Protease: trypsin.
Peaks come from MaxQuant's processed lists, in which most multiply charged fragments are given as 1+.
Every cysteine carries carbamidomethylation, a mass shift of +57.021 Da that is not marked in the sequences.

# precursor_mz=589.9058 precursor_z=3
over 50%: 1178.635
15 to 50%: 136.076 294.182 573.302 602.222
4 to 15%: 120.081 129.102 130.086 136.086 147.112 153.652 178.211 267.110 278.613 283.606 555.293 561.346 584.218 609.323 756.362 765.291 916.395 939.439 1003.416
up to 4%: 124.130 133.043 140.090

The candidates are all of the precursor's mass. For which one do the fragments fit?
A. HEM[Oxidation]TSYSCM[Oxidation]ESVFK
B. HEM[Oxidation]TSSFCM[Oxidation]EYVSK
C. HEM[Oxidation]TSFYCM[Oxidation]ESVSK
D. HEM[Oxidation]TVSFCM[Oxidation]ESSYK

The answer is A.

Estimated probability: 99%
Marked peaks: 136.076 immonium Y, 294.182 y2, 602.222 b5, 584.218 b5-18, 765.291 b6, 916.395 y7, 609.323 y5, 147.112 y1, 1003.416 y8, 756.362 y6, 130.086 y1-17, 129.102 y1-18, 120.081 immonium F, 267.110 b2, 133.043 immonium C(cam)